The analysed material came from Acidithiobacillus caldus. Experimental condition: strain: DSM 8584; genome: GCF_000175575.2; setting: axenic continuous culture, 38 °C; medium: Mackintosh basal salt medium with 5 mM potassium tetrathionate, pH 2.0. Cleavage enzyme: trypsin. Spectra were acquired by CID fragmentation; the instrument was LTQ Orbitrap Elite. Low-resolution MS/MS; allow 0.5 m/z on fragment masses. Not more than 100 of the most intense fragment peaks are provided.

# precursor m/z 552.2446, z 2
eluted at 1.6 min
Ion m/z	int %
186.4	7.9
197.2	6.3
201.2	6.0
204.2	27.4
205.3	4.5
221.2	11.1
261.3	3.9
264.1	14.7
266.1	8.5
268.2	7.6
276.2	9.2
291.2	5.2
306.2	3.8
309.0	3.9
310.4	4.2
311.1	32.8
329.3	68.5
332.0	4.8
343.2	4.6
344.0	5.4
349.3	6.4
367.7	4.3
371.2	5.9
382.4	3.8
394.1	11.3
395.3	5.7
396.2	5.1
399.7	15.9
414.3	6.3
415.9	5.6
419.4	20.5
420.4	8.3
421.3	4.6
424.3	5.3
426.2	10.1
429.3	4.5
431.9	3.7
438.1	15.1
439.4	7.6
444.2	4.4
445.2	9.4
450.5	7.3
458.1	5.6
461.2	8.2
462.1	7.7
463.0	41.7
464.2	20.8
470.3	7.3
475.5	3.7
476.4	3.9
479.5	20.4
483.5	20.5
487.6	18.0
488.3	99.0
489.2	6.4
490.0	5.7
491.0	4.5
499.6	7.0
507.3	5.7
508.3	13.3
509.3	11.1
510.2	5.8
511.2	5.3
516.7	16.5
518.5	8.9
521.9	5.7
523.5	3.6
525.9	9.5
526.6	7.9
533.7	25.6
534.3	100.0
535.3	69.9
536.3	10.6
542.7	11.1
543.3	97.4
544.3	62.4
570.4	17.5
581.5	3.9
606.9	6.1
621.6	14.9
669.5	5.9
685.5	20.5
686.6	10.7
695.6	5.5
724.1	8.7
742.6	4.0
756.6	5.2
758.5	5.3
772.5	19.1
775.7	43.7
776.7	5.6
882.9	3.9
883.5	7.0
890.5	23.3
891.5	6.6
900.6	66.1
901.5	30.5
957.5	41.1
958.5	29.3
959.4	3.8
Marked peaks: 534.3 y5; 543.3 precursor-H2O++; 329.3 b3; 900.6 b9; 775.7 y8; 957.5 b10; 901.5 b9 isotope; 958.5 b10 isotope; 204.2 y2; 890.5 y9; 419.4 y4; 483.5 b5; 685.5 b7; 479.5 b10++; 772.5 b8; 570.4 b6; 621.6 y6; 686.6 b7 isotope; 426.2 b4; 883.5 b9-NH3; 891.5 y9 isotope; 197.2 b2-NH3; 776.7 y8 isotope; 758.5 y8-NH3
Ranked matches:
1) GRDPGSDSQGQ [0.99]
Elemental formula: C41H66N16O20
Calculated monoisotopic mass: 1102.4639 Da
Share of listed intensity explained: 46%
Cleavages seen: 9 of 10
Source protein: Protein GrpE (grpE, A0A1E7YX74)
Location: 182-192
Precursor neutral mass: 1102.475 Da
Peptide ends: one end was not made by the enzyme